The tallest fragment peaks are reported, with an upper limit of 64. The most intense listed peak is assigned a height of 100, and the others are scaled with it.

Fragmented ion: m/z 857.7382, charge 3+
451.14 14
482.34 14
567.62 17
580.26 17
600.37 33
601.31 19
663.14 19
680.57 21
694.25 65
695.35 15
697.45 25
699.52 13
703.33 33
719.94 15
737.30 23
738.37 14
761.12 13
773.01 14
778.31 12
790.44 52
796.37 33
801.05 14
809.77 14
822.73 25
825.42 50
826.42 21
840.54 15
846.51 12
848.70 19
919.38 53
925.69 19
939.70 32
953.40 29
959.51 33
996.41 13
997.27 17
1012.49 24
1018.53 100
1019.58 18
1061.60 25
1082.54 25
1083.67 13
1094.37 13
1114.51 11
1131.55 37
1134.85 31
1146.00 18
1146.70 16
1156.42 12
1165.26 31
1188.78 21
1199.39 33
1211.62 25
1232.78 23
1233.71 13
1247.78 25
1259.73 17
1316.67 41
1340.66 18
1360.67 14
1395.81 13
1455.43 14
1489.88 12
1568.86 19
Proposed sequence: IEAAYQSQKDILEEQMNEFER
Confidence in the match: high
Elemental formula: C110H171N29O40S | Calculated monoisotopic mass: 2570.1959 Da | Error: -1.2 ppm | Share of listed intensity explained: 35% | Cleavages seen: 13 of 20 | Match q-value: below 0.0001 | From protein: Protein translocase subunit SecA 1 (secA1, A6QF62) | Taxon: Staphylococcus aureus | Precursor neutral mass: 2570.193 Da | Order not fixed by the main ion series: I1-E2, Q6-I11
Ion assignments:
451.14 y3
580.26 y4
663.14 y10²⁺
694.25 y5
695.35 y5 M+1
801.05 b14-H2O²⁺
825.42 y6
826.42 y6 M+1
939.70 b16²⁺
953.40 y7
996.41 b17²⁺
1012.49 y16²⁺
1082.54 y8
1083.67 y8 M+1
1094.37 y17²⁺
1134.85 b19²⁺
1165.26 y19²⁺
1199.39 b20²⁺
1211.62 y9
1247.78 b11
1360.67 b12
1489.88 b13

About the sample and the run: Sample: Staphylococcus aureus subsp. aureus str. Newman. The sample: strain: Newman; material: cells; medium: chemically defined medium without methionine; treatment: methionine addition after methionine deprivation; dose: 10 mM methionine; time: 240 min after methionine addition; method: Orbitrap Elite, label-free. Proteins were proteolysed with trypsin. The data were collected using CID fragmentation. MS2 resolution: low (0.5 m/z tolerance).